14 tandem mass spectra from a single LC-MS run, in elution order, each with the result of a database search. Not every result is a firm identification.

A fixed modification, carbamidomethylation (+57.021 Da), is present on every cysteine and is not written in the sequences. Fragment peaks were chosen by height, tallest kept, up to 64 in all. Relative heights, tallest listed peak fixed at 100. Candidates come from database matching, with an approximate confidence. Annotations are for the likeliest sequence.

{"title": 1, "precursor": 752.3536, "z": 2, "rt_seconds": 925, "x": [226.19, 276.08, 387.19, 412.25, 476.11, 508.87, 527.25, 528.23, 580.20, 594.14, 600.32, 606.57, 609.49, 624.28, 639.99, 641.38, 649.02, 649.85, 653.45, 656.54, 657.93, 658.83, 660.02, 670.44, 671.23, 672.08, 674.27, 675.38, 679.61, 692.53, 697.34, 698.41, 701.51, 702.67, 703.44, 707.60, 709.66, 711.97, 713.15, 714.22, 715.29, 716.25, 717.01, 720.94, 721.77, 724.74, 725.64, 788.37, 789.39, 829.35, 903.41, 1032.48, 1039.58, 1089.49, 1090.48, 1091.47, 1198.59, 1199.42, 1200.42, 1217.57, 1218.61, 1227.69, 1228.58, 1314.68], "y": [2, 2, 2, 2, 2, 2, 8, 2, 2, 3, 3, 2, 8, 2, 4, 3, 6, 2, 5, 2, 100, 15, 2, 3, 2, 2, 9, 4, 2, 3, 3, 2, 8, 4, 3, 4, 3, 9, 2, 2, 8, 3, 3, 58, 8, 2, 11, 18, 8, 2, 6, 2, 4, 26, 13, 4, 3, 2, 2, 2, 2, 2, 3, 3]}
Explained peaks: y2 = 276.08 | y4 = 476.11 | y6 = 674.27 | y7 = 788.37 | y8 = 903.41 | y9 = 1032.48 | y10 = 1089.49 | y11 = 1217.57 | y12 = 1314.68 | y12++ = 657.93 | y13++ = 701.51 | b6 = 600.32 | b7 = 715.29 | b8 = 829.35 | y3-H2O = 387.19 | b7-H2O = 697.34 | y6 isotope = 675.38 | b7 isotope = 716.25 | y7 isotope = 789.39 | y10 isotope = 1090.48
Peptide call: TSPKGEDNPTAEEK via the M+1 peak (confidence 0.99)
Modified residues: none; Bond coverage: 10 of 13; Protein match: DNA-directed RNA polymerase subunit beta (rpoB, Q5ZZS1); Location: 863-876; Species: Mesomycoplasma hyopneumoniae; Order taken from the database: P9-T10, A11-E12, E13-K14

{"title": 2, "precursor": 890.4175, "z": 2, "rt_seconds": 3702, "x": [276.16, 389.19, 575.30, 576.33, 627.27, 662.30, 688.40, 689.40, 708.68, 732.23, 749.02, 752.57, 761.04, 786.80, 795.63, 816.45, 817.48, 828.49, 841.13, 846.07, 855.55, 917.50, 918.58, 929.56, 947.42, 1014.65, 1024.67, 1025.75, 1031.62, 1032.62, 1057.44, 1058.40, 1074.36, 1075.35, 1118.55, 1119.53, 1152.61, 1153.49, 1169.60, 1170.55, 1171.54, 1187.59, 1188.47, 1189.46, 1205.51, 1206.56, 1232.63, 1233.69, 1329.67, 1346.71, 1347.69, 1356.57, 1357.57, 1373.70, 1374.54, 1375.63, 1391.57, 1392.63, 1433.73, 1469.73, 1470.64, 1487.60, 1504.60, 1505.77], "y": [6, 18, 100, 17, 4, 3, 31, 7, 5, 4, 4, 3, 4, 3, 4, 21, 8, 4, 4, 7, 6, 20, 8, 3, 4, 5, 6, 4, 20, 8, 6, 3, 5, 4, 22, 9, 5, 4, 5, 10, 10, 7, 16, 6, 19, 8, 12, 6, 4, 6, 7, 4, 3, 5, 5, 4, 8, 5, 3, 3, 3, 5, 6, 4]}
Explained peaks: y2 = 276.16 | y3 = 389.19 | y4 = 575.30 | y5 = 688.40 | y6 = 816.45 | y7 = 917.50 | y8 = 1031.62 | y9 = 1118.55 | y10 = 1232.63 | y11 = 1346.71 | y12 = 1433.73 | y13++ = 761.04 | b7 = 662.30 | b12 = 1205.51 | b13 = 1391.57 | b14 = 1504.60 | y11-NH3 = 1329.67 | b8-NH3 = 732.23 | b10-NH3 = 947.42 | b11-H2O = 1074.36 | b12-H2O = 1187.59 | b12-NH3 = 1188.47 | b13-H2O = 1373.70 | b13-NH3 = 1374.54 | b14-NH3 = 1487.60 | y4 isotope = 576.33 | y5 isotope = 689.40 | y6 isotope = 817.48 | y7 isotope = 918.58 | y8 isotope = 1032.62 | y9 isotope = 1119.53 | b12-NH3 isotope = 1189.46 | b12 isotope = 1206.56 | y10 isotope = 1233.69 | b13-NH3 isotope = 1375.63 | b13 isotope = 1392.63 | b14 isotope = 1505.77
Peptide call: N(+0.98)GSSSNNSNTQIWITR (confidence 0.90)
Modified residues: deamidation on N1; Bond coverage: 12 of 15; Protein match: PB1 domain-containing protein (mhp683, Q5ZZM4); Location: 972-987; Species: Mesomycoplasma hyopneumoniae; Order taken from the database: N1-S3, T15-R16

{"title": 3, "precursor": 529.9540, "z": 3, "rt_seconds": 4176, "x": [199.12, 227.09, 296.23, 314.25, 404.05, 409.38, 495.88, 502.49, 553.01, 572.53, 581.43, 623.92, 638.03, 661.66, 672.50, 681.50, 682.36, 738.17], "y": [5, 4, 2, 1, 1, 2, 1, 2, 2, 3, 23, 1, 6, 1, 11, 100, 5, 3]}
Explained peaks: y11++ = 581.43 | y12++ = 638.03 | y13++ = 681.50 | y14++ = 738.17 | b2 = 227.09 | y11-H2O++ = 572.53 | y13-H2O++ = 672.50 | a2 = 199.12
Peptide call: IISIGTN(+0.98)HAGTSFLR (confidence 0.85); else something else (confidence 0.15)
Modified residues: deamidation on N7; Bond coverage: 4 of 14; Protein match: NADH oxidase (NOxase) (nox, Q601A3); Location: 3-17; Species: Mesomycoplasma hyopneumoniae; Order taken from the database: G5-R15

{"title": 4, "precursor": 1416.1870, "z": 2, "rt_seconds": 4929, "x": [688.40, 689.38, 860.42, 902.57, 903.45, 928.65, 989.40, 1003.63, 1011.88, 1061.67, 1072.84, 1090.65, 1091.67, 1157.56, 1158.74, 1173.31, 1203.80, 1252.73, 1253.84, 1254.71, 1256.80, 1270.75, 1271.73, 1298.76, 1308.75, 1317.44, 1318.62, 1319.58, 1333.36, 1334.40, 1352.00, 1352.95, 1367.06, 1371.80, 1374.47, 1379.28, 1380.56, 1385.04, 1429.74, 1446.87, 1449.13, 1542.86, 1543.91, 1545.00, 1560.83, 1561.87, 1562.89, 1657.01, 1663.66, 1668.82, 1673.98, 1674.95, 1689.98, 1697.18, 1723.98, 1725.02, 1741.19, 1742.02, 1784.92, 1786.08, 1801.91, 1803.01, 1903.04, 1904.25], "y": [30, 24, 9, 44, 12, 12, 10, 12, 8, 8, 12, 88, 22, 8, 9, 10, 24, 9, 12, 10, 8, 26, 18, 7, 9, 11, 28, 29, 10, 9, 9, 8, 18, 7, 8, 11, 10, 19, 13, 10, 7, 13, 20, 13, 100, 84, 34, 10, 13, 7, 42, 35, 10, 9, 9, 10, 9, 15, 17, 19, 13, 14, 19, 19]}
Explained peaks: y6 = 688.40 | y8 = 902.57 | y9 = 1003.63 | y10 = 1090.65 | y11 = 1203.80 | y12 = 1318.62 | y13 = 1446.87 | y14 = 1560.83 | y15 = 1673.98 | y16 = 1801.91 | y17 = 1903.04 | b8 = 928.65 | b10 = 1157.56 | b11 = 1270.75 | y13-NH3 = 1429.74 | y14-H2O = 1542.86 | b11-H2O = 1252.73 | b15-NH3 = 1723.98 | y8 isotope = 903.45 | y10 isotope = 1091.67 | b11 isotope = 1271.73 | y14 isotope = 1561.87 | y15 isotope = 1674.95 | b15-NH3 isotope = 1725.02 | y16 isotope = 1803.01
Peptide call: NLENSLQETQINQDISTTISNNPEK via the M+1 peak (confidence 0.65); else NLEN(+0.98)SLQETQINQDISTTISNNPEK (confidence 0.10); else something else (confidence 0.25)

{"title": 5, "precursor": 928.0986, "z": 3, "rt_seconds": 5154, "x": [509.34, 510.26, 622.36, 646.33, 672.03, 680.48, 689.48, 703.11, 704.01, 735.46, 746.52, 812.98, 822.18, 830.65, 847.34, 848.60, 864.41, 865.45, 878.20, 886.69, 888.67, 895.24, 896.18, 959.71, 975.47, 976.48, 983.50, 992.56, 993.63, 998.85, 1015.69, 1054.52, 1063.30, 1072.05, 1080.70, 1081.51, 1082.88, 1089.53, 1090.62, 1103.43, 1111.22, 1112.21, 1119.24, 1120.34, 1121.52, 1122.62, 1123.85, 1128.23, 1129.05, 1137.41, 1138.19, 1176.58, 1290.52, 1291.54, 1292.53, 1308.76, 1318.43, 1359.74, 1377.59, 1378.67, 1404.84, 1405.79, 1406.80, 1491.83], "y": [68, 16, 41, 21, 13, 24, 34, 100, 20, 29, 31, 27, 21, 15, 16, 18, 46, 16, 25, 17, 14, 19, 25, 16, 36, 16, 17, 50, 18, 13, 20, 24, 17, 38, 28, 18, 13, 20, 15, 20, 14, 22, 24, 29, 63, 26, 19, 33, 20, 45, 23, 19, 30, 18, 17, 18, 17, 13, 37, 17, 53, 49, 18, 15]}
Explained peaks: y4 = 509.34 | y5 = 622.36 | y6 = 735.46 | y7 = 864.41 | y8 = 992.56 | y9 = 1121.52 | y11 = 1404.84 | y11++ = 703.11 | y12 = 1491.83 | y12++ = 746.52 | y20++ = 1112.21 | b6 = 646.33 | b9 = 847.34 | b10 = 975.47 | b11 = 1089.53 | b12 = 1176.58 | b13 = 1290.52 | b14 = 1377.59 | b14++ = 689.48 | b20++ = 1080.70 | b21++ = 1137.41 | b24++ = 1318.43 | b14-H2O++ = 680.48 | b21-H2O++ = 1128.23 | b18++ or y16-NH3++ = 959.71 | y4 isotope = 510.26 | y7 isotope = 865.45 | b10 isotope = 976.48 | y8 isotope = 993.63 | b11 isotope = 1090.62 | y9 isotope = 1122.62 | b13 isotope = 1291.54 | b14 isotope = 1378.67 | y11 isotope = 1405.79
Peptide call: RNSSNSGGSQNSNSPWEQEIISQFK via the M+1 peak (confidence 0.60); else RN(+0.98)SSNSGGSQNSNSPWEQEIISQFK (confidence 0.10); else RNSSN(+0.98)SGGSQNSNSPWEQEIISQFK (confidence 0.10); else RNSSNSGGSQNSNSPWEQ(+0.98)EIISQFK (confidence 0.05)
Protein match: Uncharacterized protein (mhp493, Q600G2); Location: 766-790; Species: Mesomycoplasma hyopneumoniae

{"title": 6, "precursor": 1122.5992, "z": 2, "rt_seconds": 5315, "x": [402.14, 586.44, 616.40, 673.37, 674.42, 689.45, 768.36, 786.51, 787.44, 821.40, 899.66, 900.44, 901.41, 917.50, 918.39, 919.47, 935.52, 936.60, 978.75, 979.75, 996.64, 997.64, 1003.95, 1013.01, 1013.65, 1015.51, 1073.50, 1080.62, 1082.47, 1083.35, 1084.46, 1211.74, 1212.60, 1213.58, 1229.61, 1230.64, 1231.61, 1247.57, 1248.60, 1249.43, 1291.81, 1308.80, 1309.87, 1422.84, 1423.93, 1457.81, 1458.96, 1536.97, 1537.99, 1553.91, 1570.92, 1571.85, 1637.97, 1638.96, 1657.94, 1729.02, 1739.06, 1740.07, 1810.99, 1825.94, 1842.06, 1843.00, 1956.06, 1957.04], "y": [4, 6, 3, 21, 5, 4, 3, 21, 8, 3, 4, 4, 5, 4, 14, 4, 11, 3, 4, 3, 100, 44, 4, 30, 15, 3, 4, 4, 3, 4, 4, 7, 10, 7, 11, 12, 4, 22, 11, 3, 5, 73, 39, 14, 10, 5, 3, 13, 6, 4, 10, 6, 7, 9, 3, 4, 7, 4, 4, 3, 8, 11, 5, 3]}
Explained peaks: y3 = 402.14 | y5 = 586.44 | y6 = 673.37 | y7 = 786.51 | y8 = 899.66 | y9 = 996.64 | y11 = 1211.74 | y12 = 1308.80 | y13 = 1422.84 | y14 = 1536.97 | y15 = 1637.97 | y16 = 1739.06 | b8 = 821.40 | b9 = 935.52 | b12 = 1247.57 | b14 = 1457.81 | b15 = 1570.92 | b16 = 1657.94 | b17 = 1729.02 | b18 = 1842.06 | b19 = 1956.06 | y7-H2O = 768.36 | y12-NH3 = 1291.81 | b7-H2O = 689.45 | b9-H2O = 917.50 | b9-NH3 = 918.39 | b10-NH3 = 1015.51 | b12-H2O = 1229.61 | b12-NH3 = 1230.64 | b15-NH3 = 1553.91 | y6 isotope = 674.42 | y7 isotope = 787.44 | b9-NH3 isotope = 919.47 | b9 isotope = 936.60 | y9 isotope = 997.64 | b12-NH3 isotope = 1231.61 | b12 isotope = 1248.60 | y12 isotope = 1309.87 | y13 isotope = 1423.93 | b14 isotope = 1458.96 | y14 isotope = 1537.99 | b15 isotope = 1571.85 | y16 isotope = 1740.07
Peptide call: NTAFATTNNPSQPILSAINLR via the M+1 peak (confidence 0.99)
Modified residues: none; Bond coverage: 14 of 20; Protein match: DNA polymerase III, beta chain (dnaN, Q602E8); Location: 141-161; Species: Mesomycoplasma hyopneumoniae; Order taken from the database: N1-A5, S11-Q12, L20-R21

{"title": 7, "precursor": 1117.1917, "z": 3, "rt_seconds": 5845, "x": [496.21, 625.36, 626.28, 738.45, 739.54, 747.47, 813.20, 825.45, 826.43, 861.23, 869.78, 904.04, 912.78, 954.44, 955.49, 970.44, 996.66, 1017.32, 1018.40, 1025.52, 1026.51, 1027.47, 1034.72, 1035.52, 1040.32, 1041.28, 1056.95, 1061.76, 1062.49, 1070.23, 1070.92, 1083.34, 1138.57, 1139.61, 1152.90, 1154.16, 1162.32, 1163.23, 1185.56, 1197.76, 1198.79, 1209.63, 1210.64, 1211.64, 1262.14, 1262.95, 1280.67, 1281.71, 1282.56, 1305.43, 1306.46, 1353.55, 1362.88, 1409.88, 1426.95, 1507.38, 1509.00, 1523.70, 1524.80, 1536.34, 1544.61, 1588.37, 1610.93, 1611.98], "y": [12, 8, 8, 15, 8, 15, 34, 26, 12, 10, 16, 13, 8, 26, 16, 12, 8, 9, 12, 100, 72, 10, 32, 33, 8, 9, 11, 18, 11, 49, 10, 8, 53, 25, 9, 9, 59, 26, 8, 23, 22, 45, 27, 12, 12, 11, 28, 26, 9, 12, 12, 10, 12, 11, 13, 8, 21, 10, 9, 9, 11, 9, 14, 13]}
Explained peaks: y4 = 496.21 | y5 = 625.36 | y6 = 738.45 | y7 = 825.45 | y8 = 954.44 | y9 = 1025.52 | y10 = 1138.57 | y11 = 1209.63 | y12 = 1280.67 | y14 = 1523.70 | y15 = 1610.93 | y27++ = 1507.38 | b9 = 1035.52 | b13++ = 747.47 | b14++ = 813.20 | b16++ = 912.78 | b18++ = 1034.72 | b19++ = 1070.23 | b21++ = 1162.32 | b22++ = 1197.76 | b23++ = 1262.14 | b26++ = 1426.95 | b9-NH3 = 1018.40 | b16-H2O++ = 904.04 | y6 isotope = 739.54 | y7 isotope = 826.43 | y8 isotope = 955.49 | y9 isotope = 1026.51 | y10 isotope = 1139.61 | y11 isotope = 1210.64 | y12 isotope = 1281.71 | y14 isotope = 1524.80 | y15 isotope = 1611.98
Peptide call: NYGPEAHEHPDFVMLSNEAAIAESLEYASR via the M+2 peak (confidence 0.65); else NYGPEAHEHPDFVMLSN(+0.98)EAAIAESLEYASR via the M+1 peak (confidence 0.25)
Protein match: Phosphotriesterase-related protein (mhp389, Q600R5); Location: 29-58; Species: Mesomycoplasma hyopneumoniae

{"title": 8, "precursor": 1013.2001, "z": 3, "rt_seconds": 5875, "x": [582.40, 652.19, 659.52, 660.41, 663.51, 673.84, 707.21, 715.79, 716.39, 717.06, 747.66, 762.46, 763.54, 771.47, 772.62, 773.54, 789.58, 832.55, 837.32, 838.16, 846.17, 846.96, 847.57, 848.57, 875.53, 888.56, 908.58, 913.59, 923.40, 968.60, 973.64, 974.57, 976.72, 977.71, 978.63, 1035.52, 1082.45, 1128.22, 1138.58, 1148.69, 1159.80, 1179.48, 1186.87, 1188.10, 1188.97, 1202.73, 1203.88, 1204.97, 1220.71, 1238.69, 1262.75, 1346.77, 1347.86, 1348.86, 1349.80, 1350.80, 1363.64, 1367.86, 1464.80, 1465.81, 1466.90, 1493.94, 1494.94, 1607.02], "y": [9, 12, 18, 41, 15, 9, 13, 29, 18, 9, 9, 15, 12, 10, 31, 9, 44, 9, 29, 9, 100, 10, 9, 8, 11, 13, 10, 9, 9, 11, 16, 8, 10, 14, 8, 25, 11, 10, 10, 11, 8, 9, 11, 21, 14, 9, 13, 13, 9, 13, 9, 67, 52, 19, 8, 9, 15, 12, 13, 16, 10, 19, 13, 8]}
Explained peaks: y6 = 663.51 | y7 = 762.46 | y8 = 875.53 | y12 = 1346.77 | y13 = 1493.94 | y13++ = 747.66 | y14 = 1607.02 | y20++ = 1159.80 | b5 = 582.40 | b7 = 847.57 | b10 = 1203.88 | b11++ = 659.52 | b13++ = 772.62 | b14++ = 846.17 | b19++ = 1138.58 | b20++ = 1188.10 | y12 isotope = 1347.86 | y13 isotope = 1494.94
Peptide call: KPLQDHQINENILFPNIFLVGTDNEK via the M+1 peak (confidence 0.65); else KPLQDHQIN(+0.98)ENILFPNIFLVGTDNEK (confidence 0.10); else KPLQDHQINEN(+0.98)ILFPNIFLVGTDNEK (confidence 0.10); else something else (confidence 0.15)
Protein match: Translation initiation factor IF-3 (infC, Q601E6); Location: 10-35; Species: Mesomycoplasma hyopneumoniae

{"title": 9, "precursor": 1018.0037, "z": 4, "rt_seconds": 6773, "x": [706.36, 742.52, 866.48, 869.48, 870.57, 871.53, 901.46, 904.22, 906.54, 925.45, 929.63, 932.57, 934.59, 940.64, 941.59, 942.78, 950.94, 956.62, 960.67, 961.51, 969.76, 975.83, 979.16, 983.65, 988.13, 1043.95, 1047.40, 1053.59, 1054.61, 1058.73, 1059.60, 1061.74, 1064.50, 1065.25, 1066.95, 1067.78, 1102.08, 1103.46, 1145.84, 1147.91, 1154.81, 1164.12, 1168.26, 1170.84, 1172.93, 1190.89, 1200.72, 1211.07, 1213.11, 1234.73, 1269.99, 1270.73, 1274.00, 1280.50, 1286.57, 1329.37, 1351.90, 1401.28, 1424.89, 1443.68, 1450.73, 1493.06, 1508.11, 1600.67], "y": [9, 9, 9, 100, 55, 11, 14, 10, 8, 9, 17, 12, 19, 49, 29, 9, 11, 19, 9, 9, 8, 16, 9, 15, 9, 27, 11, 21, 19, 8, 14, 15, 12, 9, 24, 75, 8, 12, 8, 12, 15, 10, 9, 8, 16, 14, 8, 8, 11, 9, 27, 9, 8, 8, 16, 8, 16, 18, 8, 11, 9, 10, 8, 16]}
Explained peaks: y8 = 869.48 | y9 = 940.64 | y10 = 1053.59 | b21++ = 1190.89 | b22++ = 1234.73 | b27++ = 1508.11 | b18-H2O++ = 1059.60 | y15 or b29++ = 1600.67 | y8 isotope = 870.57 | y9 isotope = 941.59
Peptide call: TIVYNVNCDTITEDDRILSSASCTTNALAPLVNALDK via the M+1 peak (confidence 0.40); else TIVYNVNCDTITEDDRILSSASCTTN(+0.98)ALAPLVNALDK (confidence 0.10); else TIVYNVNCDTITEDDRILSSASCTTNALAPLVN(+0.98)ALDK (confidence 0.05); else something else (confidence 0.45)

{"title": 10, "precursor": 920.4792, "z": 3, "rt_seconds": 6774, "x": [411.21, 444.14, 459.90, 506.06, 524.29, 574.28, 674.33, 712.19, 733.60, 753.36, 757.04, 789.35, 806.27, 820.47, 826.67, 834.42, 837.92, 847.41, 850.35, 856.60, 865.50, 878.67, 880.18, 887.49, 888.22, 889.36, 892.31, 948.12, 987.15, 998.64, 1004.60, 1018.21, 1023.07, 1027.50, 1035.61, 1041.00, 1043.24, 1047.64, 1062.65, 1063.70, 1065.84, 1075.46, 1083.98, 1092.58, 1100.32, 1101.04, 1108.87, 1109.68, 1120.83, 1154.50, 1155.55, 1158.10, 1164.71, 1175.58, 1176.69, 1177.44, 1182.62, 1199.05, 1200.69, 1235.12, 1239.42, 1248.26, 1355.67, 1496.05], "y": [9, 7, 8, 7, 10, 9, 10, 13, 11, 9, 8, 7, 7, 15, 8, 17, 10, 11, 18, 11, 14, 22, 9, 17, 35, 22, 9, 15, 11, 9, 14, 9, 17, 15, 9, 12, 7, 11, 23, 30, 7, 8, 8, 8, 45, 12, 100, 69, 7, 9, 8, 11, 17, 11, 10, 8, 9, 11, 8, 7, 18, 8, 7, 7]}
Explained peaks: y8 = 834.42 | y10 = 1062.65 | y11 = 1175.58 | y20++ = 1108.87 | b9 = 1047.64 | b19++ = 1083.98 | y6-H2O = 574.28 | b4-H2O = 411.21 | b5-H2O or b9++ = 524.29
Peptide call: EVISLPFFNESGYVLNNQNFGAGLK via the M+2 peak (confidence 0.65); else EVISLPFFNESGYVLN(+0.98)NQNFGAGLK via the M+1 peak (confidence 0.15); else EVISLPFFN(+0.98)ESGYVLNNQNFGAGLK via the M+1 peak (confidence 0.05); else something else (confidence 0.15)
Protein match: LppA family lipoprotein (mhp682, Q5ZZM5); Location: 284-308; Species: Mesomycoplasma hyopneumoniae

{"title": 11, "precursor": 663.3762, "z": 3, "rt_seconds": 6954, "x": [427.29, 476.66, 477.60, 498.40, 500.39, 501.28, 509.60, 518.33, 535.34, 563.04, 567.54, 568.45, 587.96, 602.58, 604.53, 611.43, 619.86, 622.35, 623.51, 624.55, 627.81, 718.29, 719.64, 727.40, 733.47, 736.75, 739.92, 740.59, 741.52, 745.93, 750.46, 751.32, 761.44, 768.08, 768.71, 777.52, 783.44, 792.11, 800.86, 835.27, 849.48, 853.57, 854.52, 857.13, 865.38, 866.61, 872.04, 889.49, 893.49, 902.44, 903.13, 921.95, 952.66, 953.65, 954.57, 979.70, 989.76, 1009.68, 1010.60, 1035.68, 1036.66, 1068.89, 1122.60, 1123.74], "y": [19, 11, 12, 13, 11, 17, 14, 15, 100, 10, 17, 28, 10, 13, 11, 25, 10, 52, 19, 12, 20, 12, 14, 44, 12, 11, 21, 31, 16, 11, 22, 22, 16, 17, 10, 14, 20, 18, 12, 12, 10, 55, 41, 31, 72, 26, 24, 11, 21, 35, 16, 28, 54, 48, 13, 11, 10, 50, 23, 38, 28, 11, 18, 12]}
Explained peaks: y4 = 535.34 | y5 = 622.35 | y6 = 750.46 | y7 = 865.38 | y9 = 1035.68 | y16++ = 902.44 | b5 = 498.40 | b6 = 611.43 | b7 = 740.59 | b8 = 853.57 | b9 = 952.66 | b10 = 1009.68 | b14++ = 727.40 | b16++ = 857.13 | y6-NH3 = 733.47 | y9++ or y4-NH3 = 518.33 | y5 isotope = 623.51 | b7 isotope = 741.52 | b10 isotope = 1010.60 | y9 isotope = 1036.66
Peptide call: IAAEIIELVGLDQSFLQK via the M+1 peak (confidence 0.98)
Modified residues: none; Bond coverage: 12 of 17; Protein match: Energy-coupling factor transporter ATP-binding protein EcfA2 (ecfA2, Q601T6); Location: 137-154; Species: Mesomycoplasma hyopneumoniae; Order taken from the database: I1-A2, A3-I5, F15-L16, Q17-K18

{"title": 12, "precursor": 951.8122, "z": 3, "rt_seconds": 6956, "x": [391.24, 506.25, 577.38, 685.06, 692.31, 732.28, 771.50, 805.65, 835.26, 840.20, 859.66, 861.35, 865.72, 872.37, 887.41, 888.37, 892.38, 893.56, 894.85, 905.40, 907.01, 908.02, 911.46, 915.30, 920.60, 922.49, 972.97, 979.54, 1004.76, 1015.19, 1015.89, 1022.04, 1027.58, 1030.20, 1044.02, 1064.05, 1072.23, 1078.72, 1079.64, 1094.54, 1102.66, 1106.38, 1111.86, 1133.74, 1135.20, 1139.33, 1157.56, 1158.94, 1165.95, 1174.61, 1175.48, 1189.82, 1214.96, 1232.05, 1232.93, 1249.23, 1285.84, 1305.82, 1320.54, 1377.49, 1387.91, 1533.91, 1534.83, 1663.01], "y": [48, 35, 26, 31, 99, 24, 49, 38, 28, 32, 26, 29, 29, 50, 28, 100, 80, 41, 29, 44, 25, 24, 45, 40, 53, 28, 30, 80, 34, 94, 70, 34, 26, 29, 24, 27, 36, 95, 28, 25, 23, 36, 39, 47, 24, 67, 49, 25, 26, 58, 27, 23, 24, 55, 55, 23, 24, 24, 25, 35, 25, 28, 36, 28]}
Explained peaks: y3 = 391.24 | y4 = 506.25 | y5 = 577.38 | y6 = 692.31 | y7 = 805.65 | y8 = 892.38 | y9 = 979.54 | y10 = 1078.72 | y12 = 1320.54 | y16++ = 905.40 | y20++ = 1106.38 | y25++ = 1377.49 | b7 = 771.50 | b9 = 915.30 | b11 = 1157.56 | b12 = 1285.84 | b14 = 1533.91 | b15 = 1663.01 | b16++ = 888.37 | b21++ = 1139.33 | b22++ = 1174.61 | b23++ = 1232.05 | b10-NH3 = 1027.58 | b13-H2O++ = 685.06 | a9 = 887.41 | y8 isotope = 893.56 | y10 isotope = 1079.64
Peptide call: VSLENVESGEIQTFQ(+0.98)IVSSIDADPFK (confidence 0.70); else VSLENVESGEIQTFQIVSSIDADPFK via the M+1 peak (confidence 0.10); else VSLENVESGEIQ(+0.98)TFQIVSSIDADPFK (confidence 0.10)
Protein match: Transcription elongation factor GreA (greA, Q5ZZL8); Location: 95-120; Species: Mesomycoplasma hyopneumoniae

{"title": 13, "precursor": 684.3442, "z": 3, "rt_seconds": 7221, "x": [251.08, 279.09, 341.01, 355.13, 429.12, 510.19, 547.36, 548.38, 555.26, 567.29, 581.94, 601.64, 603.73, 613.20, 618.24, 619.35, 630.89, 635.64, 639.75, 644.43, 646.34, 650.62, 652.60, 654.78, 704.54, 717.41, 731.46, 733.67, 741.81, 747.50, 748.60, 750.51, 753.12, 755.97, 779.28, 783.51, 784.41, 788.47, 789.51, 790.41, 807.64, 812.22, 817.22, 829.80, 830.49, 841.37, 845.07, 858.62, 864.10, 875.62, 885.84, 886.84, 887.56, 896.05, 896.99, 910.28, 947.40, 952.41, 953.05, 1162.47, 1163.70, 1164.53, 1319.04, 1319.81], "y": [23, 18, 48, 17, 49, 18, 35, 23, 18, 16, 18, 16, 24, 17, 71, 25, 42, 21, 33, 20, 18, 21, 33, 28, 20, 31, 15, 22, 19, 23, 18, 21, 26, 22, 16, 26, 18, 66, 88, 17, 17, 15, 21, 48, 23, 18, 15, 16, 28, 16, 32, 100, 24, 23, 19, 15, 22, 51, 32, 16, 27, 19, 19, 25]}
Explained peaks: y5 = 547.36 | y6 = 618.24 | y7 = 731.46 | y8 = 788.47 | y9 = 887.56 | y15++ = 829.80 | y16++ = 885.84 | b2 = 279.09 | b4 = 555.26 | b6 = 783.51 | b9 = 1162.47 | b9++ = 581.94 | b17++ = 952.41 | b14-H2O++ = 807.64 | a2 = 251.08 | y6 isotope = 619.35
Peptide call: DYLYDLYSEVGLAESAIK via the M+2 peak (confidence 0.99)
Modified residues: none; Bond coverage: 10 of 17; Protein match: ribonucleoside-diphosphate reductase (nrdF, Q601P5); Location: 269-286; Species: Mesomycoplasma hyopneumoniae; Order taken from the database: D1-Y2, D5-L6, Y7-E9, E14-I17

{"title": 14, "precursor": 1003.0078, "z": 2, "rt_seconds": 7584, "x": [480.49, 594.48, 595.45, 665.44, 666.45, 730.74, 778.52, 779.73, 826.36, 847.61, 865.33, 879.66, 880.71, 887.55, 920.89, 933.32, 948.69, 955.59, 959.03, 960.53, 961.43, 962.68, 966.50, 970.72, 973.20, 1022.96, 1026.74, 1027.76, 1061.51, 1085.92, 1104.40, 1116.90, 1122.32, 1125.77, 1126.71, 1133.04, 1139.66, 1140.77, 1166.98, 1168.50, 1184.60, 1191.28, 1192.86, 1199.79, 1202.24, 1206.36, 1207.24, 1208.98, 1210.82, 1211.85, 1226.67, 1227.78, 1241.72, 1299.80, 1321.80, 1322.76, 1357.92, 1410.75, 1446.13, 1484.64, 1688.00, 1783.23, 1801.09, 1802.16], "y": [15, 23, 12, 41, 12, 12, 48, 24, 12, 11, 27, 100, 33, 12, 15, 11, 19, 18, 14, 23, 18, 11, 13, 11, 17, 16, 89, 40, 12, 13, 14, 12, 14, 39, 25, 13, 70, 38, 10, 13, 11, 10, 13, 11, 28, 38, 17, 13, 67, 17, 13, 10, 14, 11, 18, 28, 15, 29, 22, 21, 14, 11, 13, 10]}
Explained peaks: y4 = 480.49 | y5 = 594.48 | y6 = 665.44 | y7 = 778.52 | y8 = 879.66 | y9 = 1026.74 | y10 = 1139.66 | y11 = 1210.82 | y12 = 1357.92 | b8 = 865.33 | b10 = 1125.77 | b11 = 1226.67 | b13 = 1410.75 | b15 = 1688.00 | b16 = 1801.09 | y11-H2O = 1192.86 | b8-H2O = 847.61 | b9-H2O = 960.53 | b12-H2O = 1321.80 | y6 isotope = 666.45 | y8 isotope = 880.71 | b9-H2O isotope = 961.43 | y9 isotope = 1027.76 | b10 isotope = 1126.71 | y10 isotope = 1140.77 | y11 isotope = 1211.85 | b11 isotope = 1227.78 | b16 isotope = 1802.16
Peptide call: AVEMESFALFTIANYLGK via the M+1 peak (confidence 0.99)
Modified residues: none; Bond coverage: 11 of 17; Protein match: Uridine phosphorylase (deoD, Q601A5); Location: 177-194; Species: Mesomycoplasma hyopneumoniae; Order taken from the database: A1-S6, G17-K18

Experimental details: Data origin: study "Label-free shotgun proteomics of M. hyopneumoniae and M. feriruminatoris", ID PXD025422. Organisms in this study: Mesomycoplasma hyopneumoniae 232 and Mycoplasma feriruminatoris. The proteins underwent trypsin digestion. How were the spectra acquired? On LTQ Orbitrap Velos, using CID. MS2 resolution: low (0.5 m/z tolerance).